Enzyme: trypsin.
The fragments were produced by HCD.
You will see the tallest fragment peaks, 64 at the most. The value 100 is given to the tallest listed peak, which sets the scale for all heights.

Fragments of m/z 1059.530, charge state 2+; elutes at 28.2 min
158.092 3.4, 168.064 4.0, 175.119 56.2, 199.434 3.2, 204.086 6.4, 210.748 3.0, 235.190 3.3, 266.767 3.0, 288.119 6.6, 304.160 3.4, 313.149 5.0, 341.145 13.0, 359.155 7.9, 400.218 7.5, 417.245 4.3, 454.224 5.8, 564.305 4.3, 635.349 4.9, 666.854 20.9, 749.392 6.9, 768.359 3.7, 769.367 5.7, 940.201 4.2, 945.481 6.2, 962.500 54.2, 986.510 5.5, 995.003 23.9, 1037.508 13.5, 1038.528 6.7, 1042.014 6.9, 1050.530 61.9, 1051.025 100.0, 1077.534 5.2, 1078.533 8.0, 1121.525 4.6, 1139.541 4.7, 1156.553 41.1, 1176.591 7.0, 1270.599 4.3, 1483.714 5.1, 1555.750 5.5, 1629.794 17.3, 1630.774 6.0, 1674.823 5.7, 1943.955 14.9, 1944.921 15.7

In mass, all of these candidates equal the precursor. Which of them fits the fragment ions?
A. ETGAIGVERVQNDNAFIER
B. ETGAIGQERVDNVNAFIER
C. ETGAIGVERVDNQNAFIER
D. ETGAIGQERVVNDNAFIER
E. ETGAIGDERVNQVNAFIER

Answer: B

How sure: secure, 99%
Fragment assignments:
1051.025: precursor-NH3++
1050.530: precursor-H2O++
175.119: y1+
962.500: y8+
1156.553: b11+
995.003: y18++
666.854: y11++
1629.794: y14-NH3+
1943.955: b18+
341.145: b4-H2O+
359.155: b4+
400.218: y3-NH3+
1176.591: y10+
749.392: y6+
288.119: b3+
945.481: y8-NH3+
454.224: b5-H2O+
769.367: b15-NH3++
1077.534: y9+
1483.714: b14+
635.349: y5+
1139.541: b11-NH3+
417.245: y3+
564.305: y4+
1270.599: b12+
768.359: b8-H2O+
304.160: y2+
158.092: y1-NH3+